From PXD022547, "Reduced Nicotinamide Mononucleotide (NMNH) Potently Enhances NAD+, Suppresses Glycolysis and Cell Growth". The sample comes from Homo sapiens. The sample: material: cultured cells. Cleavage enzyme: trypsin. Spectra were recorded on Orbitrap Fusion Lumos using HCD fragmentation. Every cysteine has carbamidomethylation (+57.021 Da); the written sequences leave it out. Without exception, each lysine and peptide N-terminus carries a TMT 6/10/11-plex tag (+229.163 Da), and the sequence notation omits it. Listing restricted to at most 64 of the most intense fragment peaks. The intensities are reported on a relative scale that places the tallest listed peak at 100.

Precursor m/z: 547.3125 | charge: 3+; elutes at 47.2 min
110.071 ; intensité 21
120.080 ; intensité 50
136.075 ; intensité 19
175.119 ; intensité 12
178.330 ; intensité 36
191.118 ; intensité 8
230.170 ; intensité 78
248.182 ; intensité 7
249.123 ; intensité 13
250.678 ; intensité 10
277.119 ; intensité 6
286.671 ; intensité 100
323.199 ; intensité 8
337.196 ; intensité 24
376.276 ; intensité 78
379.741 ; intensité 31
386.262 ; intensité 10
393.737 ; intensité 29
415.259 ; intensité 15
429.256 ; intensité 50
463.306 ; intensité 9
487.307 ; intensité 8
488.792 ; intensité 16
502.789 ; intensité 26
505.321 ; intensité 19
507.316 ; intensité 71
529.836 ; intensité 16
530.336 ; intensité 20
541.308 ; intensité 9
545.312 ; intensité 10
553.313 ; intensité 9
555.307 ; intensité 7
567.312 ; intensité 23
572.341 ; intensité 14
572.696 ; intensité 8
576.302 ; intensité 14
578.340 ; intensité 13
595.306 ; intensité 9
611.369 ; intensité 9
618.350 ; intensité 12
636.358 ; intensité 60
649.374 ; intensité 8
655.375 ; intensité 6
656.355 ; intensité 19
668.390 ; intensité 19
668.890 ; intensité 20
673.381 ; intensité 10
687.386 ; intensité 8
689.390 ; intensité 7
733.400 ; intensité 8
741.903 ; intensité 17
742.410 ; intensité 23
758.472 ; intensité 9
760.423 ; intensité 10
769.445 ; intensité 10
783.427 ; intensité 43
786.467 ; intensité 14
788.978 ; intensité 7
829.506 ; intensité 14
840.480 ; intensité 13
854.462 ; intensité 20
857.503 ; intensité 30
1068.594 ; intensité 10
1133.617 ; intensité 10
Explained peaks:
  376.276 y1
  507.316 y2
  636.358 y3
  783.427 y4
  854.462 y5
  1068.594 y7
  572.341 b3
  286.671 b3^2+
  673.381 b4
  337.196 b4^2+
  786.467 b5
  393.737 b5^2+
  857.503 b6
  429.256 b6^2+
  502.789 b7^2+
  1133.617 b8
  567.312 b8^2+
  618.350 y3-18
  555.307 b3-17
  655.375 b4-18
  656.355 b4-17
  769.445 b5-17
  840.480 b6-17
  758.472 a5
  829.506 a6
  541.308 prec-18^3+
  249.123 FE-28 internal
  277.119 FE internal
  120.080 imm F
  230.170 whole tag
Candidate sequences:
1. RADTLAFEMK [high, 99%]
Mods: only the fixed ones
Elemental formula: C67[13C]8H124N16[15N]2O20S
Calculated mass: 1638.9169 Da
Matched intensity: 65%
Cleavages seen: 7 of 9
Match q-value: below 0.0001
Source protein: Protein Hook homolog 1 (HOOK1, Q9UJC3)
Protein positions: 391-400
Taxon: Homo sapiens
Order not shown by the fragments: R1-D3